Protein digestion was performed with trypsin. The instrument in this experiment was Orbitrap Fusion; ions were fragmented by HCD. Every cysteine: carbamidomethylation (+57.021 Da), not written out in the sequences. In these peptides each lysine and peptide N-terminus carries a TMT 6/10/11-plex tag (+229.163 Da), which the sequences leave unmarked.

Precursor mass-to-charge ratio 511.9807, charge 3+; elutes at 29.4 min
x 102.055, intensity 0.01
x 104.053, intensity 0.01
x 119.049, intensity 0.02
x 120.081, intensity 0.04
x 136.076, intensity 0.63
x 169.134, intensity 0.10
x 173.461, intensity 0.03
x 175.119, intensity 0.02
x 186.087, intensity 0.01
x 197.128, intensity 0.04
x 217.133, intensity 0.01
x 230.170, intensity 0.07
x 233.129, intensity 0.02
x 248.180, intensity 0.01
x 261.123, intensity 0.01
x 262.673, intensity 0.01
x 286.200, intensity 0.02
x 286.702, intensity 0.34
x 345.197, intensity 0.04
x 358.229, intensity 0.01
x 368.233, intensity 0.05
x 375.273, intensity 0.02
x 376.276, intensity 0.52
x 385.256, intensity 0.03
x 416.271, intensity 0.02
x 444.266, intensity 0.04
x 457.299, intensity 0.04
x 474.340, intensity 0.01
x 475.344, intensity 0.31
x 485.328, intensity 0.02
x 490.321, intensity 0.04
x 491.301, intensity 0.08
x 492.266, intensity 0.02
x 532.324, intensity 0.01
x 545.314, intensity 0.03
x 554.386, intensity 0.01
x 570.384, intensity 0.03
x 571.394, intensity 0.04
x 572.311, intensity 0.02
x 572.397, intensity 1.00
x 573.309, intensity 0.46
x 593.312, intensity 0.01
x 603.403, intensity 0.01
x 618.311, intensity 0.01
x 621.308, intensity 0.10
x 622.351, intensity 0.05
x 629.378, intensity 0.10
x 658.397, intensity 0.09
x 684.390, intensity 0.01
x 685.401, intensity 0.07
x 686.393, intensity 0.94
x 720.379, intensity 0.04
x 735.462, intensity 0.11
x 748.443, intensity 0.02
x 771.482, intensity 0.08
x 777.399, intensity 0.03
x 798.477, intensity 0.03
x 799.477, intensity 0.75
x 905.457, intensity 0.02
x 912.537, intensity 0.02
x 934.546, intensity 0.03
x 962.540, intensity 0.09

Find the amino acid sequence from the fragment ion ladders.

The precursor has m/z 511.9807 and charge 3+, which gives a neutral mass of 1532.920 Da.

y series, C-terminal residue first, counted from water plus a proton (19.018):
y1 376.276: +357.258 = K(+229.16)
y2 475.344: +99.068 = V
y3 572.397: +97.053 = P
y4 735.462: +163.065 = Y
From the last y ion to the whole peptide (MH+): 798.47 = an unresolved gap

With a proton (1.007) as the starting point, the b ladder from the N-terminus reads:
b1 345.197: +344.190 = D with the terminal +229.16
b2 444.266: +99.069 = V
b3 573.309: +129.043 = E
b4 686.393: +113.084 = L/I
b5 799.477: +113.084 = L/I
b6 962.540: +163.063 = Y
Interval from the last b ion to the full peptide (MH+ less H2O): 553.38 = an unresolved gap

So the match is DVELLYPVK, and its mass works out to 1532.922 Da. The ladders do not distinguish L from I.

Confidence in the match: 0.99
Peak annotations: 376.28 = y1, 475.34 = y2, 572.40 = y3, 286.70 = y3^2+, 735.46 = y4, 368.23 = y4^2+, 345.20 = b1, 444.27 = b2, 573.31 = b3, 686.39 = b4, 799.48 = b5, 962.54 = b6, 554.39 = y3-H2O, 416.27 = a2, 545.31 = a3, 658.40 = a4, 771.48 = a5, 934.55 = a6, 169.13 = int(PV-CO), 197.13 = int(PV), 233.13 = int(YP-CO), 261.12 = int(YP), 102.06 = immonium E, 136.08 = immonium Y, 230.17 = cleaved tag